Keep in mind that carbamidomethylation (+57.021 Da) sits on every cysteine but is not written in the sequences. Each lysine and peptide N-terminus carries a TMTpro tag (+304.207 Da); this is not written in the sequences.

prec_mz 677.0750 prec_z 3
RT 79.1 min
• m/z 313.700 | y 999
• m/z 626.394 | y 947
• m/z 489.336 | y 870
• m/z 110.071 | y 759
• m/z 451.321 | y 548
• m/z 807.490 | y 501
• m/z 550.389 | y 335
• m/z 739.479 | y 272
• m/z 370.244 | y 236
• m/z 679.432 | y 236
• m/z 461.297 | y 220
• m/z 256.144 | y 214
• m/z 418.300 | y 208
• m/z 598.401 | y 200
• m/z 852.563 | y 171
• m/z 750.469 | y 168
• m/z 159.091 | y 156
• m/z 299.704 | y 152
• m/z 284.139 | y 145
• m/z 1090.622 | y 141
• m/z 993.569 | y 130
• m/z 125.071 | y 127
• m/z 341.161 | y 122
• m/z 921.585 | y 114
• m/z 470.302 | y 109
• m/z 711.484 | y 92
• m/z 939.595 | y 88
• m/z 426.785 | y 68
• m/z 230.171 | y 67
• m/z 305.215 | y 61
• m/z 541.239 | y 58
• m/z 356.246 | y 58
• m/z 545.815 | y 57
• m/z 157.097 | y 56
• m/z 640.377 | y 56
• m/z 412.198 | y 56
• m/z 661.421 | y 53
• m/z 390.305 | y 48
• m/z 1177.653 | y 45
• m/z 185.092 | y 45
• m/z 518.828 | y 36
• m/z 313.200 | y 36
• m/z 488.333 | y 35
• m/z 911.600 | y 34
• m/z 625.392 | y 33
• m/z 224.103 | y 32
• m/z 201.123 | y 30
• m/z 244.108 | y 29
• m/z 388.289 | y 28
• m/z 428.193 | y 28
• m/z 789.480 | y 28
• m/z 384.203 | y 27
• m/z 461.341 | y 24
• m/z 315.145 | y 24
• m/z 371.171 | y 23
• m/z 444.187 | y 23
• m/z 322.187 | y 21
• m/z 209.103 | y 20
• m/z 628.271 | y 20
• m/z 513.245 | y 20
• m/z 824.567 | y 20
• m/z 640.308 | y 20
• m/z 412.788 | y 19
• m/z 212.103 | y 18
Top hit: LAHILSPWGAEVK
Confidence: 99%
PTMs: only the fixed ones
Molecular formula: C83[13C]14H155N19[15N]4O23
Calculated mass: 2028.2017 Da
Error: +0.7 ppm
Matched intensity: 93%
Bonds covered: 12 of 12
Protein: Poly [ADP-ribose] polymerase 1 (PARP1, P09874)
Protein positions: 474-486
Species: Homo sapiens
Residues the ladder does not order: none
Fragment assignments: {"451.321": "y1", "550.389": "y2", "679.432": "y3", "750.469": "y4", "807.490": "y5", "993.569": "y6", "1090.622": "y7", "545.815": "y7²⁺", "1177.653": "y8", "418.300": "b1", "489.336": "b2", "626.394": "b3", "313.700": "b3²⁺", "739.479": "b4", "370.244": "b4²⁺", "852.563": "b5", "426.785": "b5²⁺", "939.595": "b6", "470.302": "b6²⁺", "518.828": "b7²⁺", "640.377": "b9²⁺", "661.421": "y3-H2O", "789.480": "y5-H2O", "921.585": "b6-H2O", "461.297": "b6-H2O²⁺", "390.305": "a1", "461.341": "a2", "598.401": "a3", "711.484": "a4", "824.567": "a5", "911.600": "a6", "157.097": "internal SP-CO", "185.092": "internal SP", "201.123": "internal LS", "209.103": "internal AH", "244.108": "internal WG", "256.144": "internal PW-CO", "284.139": "internal PW", "315.145": "internal WGA", "322.187": "internal AHI", "341.161": "internal PWG", "371.171": "internal SPW", "412.198": "internal PWGA", "428.193": "internal SPWG", "444.187": "internal WGAE", "541.239": "internal PWGAE", "640.308": "internal PWGAEV", "110.071": "imm. H", "159.091": "imm. W", "305.215": "tag ion"}

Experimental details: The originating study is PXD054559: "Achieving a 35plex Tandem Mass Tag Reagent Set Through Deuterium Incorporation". The sample was prepared from Homo sapiens. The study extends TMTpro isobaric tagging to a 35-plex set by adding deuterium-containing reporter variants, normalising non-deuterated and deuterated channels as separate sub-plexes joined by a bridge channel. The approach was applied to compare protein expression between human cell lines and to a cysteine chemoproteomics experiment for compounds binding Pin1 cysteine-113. Experimental condition: material: cells. Digest: trypsin. Dissociation method: HCD.